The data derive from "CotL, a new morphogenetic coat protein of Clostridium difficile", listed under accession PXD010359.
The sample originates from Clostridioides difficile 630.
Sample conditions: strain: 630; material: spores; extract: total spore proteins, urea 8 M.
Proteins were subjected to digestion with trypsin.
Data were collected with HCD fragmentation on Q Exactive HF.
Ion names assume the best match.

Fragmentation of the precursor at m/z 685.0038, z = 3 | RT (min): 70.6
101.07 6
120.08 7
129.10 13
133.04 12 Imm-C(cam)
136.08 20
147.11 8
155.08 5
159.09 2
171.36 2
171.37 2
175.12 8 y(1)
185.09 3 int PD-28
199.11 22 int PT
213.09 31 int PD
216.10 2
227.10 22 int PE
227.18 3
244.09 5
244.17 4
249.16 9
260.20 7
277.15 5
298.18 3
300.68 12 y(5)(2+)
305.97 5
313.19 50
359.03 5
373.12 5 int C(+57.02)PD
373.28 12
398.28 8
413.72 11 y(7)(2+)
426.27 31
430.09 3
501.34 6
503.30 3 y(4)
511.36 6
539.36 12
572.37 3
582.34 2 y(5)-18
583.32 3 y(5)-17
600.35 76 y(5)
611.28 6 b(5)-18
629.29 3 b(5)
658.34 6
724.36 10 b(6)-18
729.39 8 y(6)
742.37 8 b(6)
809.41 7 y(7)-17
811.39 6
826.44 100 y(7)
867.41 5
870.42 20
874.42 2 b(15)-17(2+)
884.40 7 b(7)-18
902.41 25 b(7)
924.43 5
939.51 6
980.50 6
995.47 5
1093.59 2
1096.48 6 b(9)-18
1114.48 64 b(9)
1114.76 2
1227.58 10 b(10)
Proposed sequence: EDIRDLC(+57.02)PDIPEPTINR (secure, 99%)
Modifications: carbamidomethylation on C7
Molecular formula: C86H141N25O31S
Theoretical neutral mass: 2051.9946 Da
Precursor error: -2.4 ppm
Intensity explained: 60%
Source protein: Fic family protein (CD630_15420, Q18C64)
Protein's organism: Clostridioides difficile
Order not fixed by the main ion series: E1-D5, P8-D9, T14-N16